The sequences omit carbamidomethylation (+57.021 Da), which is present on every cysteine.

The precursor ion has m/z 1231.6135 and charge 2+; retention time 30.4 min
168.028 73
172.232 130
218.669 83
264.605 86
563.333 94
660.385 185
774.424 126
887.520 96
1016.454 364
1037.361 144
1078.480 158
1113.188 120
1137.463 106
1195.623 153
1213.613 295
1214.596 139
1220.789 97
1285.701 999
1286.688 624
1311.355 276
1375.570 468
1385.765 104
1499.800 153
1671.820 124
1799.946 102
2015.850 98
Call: SAGTSTGTQTADVPTEALGGPPPPPR (confidence 0.90)
Chemical formula: C104H168N30O39 | Theoretical neutral mass: 2461.2085 Da | Precursor mass error: +1.6 ppm | Explained intensity: 35% | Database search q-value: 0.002 | Measured neutral mass: 2461.212 Da | Order taken from the database: S1-T8, Q9-A11, P14-A17, P22-R26
Matched peaks: 563.333 [y5] | 660.385 [y6 +P] | 774.424 [y8 +GG] | 887.520 [y9 +L] | 1285.701 [y13] | 1499.800 [y15 +DV] | 1799.946 [y18 +QTA] | 1078.480 [b12]

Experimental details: Proteins were cut into peptides with trypsin. Which instrument and fragmentation? LTQ Orbitrap Elite and HCD.